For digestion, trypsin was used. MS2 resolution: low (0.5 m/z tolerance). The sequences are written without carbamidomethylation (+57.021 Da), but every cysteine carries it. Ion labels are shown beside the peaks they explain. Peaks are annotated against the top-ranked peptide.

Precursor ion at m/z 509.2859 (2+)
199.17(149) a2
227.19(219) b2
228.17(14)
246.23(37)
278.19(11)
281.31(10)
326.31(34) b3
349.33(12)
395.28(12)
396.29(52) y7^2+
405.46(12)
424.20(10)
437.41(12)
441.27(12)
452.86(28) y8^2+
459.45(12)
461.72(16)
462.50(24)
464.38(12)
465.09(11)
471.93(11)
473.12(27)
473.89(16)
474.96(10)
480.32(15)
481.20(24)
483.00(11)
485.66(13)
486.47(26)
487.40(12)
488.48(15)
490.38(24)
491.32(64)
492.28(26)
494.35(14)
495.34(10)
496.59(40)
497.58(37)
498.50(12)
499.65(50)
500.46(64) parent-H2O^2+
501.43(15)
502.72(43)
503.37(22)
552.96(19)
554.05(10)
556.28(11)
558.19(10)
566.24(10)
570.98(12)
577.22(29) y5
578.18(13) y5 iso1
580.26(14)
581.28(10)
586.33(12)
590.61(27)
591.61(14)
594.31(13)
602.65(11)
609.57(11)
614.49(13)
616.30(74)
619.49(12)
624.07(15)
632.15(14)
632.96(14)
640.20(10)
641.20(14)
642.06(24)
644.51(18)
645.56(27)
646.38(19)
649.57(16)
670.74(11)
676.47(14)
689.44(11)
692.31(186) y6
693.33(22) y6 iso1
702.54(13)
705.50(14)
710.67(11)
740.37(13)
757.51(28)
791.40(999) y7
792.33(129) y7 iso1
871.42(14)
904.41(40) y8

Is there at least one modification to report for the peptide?
Negative.

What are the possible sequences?
LLVDDIAMK, probability 0.99

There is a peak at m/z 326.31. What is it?
The signal at m/z 326.31 is annotated b3: the first 3 residues (LLV), charge 1+.

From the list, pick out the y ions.
y5, y6, y7 and y8.

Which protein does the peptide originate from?
Hypoxia up-regulated protein 1 (CGI_10027129, K1QBF7), residues 890 to 898; it is shared, with other genes numbering 2.